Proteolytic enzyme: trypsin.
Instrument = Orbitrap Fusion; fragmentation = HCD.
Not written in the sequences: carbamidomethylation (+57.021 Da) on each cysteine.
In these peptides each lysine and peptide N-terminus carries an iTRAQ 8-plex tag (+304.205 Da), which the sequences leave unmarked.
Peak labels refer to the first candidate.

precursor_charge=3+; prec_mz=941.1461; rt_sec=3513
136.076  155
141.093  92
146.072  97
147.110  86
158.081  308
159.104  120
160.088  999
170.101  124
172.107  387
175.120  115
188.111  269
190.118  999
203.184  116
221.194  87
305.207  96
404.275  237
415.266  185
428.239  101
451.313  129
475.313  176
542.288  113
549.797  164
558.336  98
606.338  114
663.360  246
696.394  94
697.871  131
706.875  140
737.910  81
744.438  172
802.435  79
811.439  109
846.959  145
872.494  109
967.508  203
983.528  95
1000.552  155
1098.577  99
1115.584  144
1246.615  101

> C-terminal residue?
Residue: arginine (R).

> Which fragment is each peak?
136.076  Imm-Y
175.120  y1
428.239  y8-NH3^2
549.797  b6^2
558.336  y5
606.338  b7^2
663.360  b8^2
697.871  b9-H2O^2
706.875  b9^2
744.438  y7
872.494  y8
983.528  y9-NH3
1000.552  y9
1098.577  b6
1115.584  y10
1246.615  y11

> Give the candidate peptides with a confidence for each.
#1 TRPEFYLNSYMDQQSVVNAVR | 0.99

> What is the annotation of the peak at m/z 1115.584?
It is y10 at m/z 1115.584: the last 10 residues (DQQSVVNAVR), charge 1+.

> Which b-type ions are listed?
b6, b7, b8 and b9.

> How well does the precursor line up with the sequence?
The calculated m/z equals 941.1463; accordingly, the error equals -0.2 ppm.

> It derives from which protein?
Collagen alpha-3(VI) chain (COL6A3, A0A8D0XST9), residues 1075 to 1095 (not unique: other genes encoding it, 97).